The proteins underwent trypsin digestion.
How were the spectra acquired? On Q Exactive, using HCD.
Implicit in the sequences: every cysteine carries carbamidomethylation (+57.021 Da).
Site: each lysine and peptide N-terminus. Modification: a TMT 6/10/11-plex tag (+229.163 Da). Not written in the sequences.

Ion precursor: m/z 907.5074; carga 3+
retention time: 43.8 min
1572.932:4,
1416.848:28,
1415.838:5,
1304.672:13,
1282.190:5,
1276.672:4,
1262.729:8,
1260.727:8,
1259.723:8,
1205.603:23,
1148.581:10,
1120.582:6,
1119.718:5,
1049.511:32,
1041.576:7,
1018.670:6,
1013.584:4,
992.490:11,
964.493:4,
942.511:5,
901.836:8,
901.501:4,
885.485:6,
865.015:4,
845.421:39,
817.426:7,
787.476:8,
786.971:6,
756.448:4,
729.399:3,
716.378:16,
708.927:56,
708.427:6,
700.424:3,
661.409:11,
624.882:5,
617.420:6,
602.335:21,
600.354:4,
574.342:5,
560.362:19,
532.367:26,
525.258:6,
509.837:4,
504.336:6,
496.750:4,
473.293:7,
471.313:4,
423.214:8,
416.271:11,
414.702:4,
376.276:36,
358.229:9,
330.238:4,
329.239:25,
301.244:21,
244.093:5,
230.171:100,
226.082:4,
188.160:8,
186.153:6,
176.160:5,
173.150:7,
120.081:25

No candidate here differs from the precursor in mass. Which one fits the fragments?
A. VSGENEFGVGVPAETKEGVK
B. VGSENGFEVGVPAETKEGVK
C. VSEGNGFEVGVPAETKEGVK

The answer is A.

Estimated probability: 0.99
Matched peaks: 230.171 is cleaved tag, 708.927 is y_9^2, 845.421 is b_6, 376.276 is y_1, 1049.511 is b_8, 1416.848 is y_9, 532.367 is y_3, 329.239 is b_1, 120.081 is immonium F, 1205.603 is b_10, 602.335 is b_4, 301.244 is a_1, 560.362 is y_6^2, 716.378 is b_5, 1304.672 is b_11, 992.490 is b_7, 661.409 is y_4, 416.271 is b_2, 1148.581 is b_9, 901.836 is prec-NH3^3, 787.476 is y_11^2 M+1, 473.293 is b_3, 817.426 is a_6, 885.485 is int(PAETKE), 1018.670 is y_5, 1120.582 is a_9, 786.971 is y_11^2, 1119.718 is y_6, 574.342 is a_4, 624.882 is y_7^2, 244.093 is int(EN), 756.448 is int(PAETK), 901.501 is prec-H2O^3, 1572.932 is y_11, 509.837 is y_5^2, 865.015 is y_13^2, 1276.672 is a_11, 226.082 is int(EN-H2O), 964.493 is a_7